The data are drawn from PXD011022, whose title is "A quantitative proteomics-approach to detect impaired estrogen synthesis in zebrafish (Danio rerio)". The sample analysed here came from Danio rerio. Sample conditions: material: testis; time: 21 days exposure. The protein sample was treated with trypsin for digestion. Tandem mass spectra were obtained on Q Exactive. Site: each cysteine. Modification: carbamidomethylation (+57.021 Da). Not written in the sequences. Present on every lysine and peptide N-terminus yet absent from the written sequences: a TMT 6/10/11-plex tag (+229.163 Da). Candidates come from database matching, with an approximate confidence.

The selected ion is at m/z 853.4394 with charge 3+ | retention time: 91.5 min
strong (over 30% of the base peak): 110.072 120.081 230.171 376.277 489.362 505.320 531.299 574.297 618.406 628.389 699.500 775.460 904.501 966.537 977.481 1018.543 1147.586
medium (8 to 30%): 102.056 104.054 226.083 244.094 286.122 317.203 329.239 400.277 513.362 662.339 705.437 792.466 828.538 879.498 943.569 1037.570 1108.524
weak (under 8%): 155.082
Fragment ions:
* 102.06 = Imm-E
* 104.05 = Imm-M
* 110.07 = Imm-H
* 230.17 = cleaved tag
* 317.20 = b1
* 376.28 = y1
* 489.36 = y2
* 531.30 = b3
* 662.34 = b4
* 699.50 = y4
* 828.54 = y5
* 943.57 = y6
* 977.48 = b7
* 1108.52 = b8
Sequence: SVDMLSDMLQEHDEPILK
Confidence: confident
Elemental formula: C105[13C]8H186N24[15N]2O36S2
Precursor error: -8.2 ppm
Share of listed intensity explained: 40%
Bonds covered: 10 of 17
Taxon: Danio rerio
Neutral mass: 2557.296 Da
Stretches of unproven order: V2-D3, L5-D7, L9-H12, P15-I16